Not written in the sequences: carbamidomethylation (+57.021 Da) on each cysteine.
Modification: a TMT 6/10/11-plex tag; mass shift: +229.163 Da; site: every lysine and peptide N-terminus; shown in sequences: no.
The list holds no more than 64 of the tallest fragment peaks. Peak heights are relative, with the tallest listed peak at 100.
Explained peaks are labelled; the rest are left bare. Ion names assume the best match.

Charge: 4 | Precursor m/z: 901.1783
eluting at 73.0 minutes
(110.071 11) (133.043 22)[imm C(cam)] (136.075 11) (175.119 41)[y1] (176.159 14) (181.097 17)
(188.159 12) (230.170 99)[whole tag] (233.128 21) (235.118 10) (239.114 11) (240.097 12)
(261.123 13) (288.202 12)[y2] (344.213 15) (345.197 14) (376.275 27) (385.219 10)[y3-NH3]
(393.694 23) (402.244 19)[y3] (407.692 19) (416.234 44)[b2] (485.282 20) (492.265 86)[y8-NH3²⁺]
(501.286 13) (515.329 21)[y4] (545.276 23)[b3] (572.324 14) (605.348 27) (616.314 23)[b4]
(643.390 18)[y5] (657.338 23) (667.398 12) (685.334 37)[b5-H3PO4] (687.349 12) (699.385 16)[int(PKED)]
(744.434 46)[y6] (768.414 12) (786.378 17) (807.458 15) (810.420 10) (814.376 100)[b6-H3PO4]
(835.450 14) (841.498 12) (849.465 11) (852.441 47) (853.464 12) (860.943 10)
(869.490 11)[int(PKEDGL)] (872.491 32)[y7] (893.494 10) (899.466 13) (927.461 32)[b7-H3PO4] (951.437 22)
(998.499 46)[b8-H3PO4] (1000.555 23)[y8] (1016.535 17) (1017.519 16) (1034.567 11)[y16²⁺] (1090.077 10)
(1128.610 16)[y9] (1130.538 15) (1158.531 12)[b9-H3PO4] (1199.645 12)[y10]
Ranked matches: {"ADEAS[Phospho]ELACPT[Phospho]PKEDGLAQQQTQLNLR": "99%"}
Monoisotopic mass: 3600.6938 Da; Mass error: -2.7 ppm; Matched intensity: 57%; Bond coverage: 14 of 26; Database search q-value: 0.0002; Source protein: Fatty acid synthase (FASN, P49327); Location: 2194-2220; Precursor neutral mass: 3600.684 Da; Residues whose order the peaks leave open: A1-D2, S5-T11, P12-L17

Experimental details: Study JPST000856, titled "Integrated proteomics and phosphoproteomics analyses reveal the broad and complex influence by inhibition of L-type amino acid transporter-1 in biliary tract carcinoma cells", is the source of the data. Organism(s): Homo sapiens. Experimental condition: strain: KKU-100; material: biliary tract cancer cells; extract: IMAC phosphopeptide enrichment. Proteolysis: trypsin. Data were collected on Q Exactive.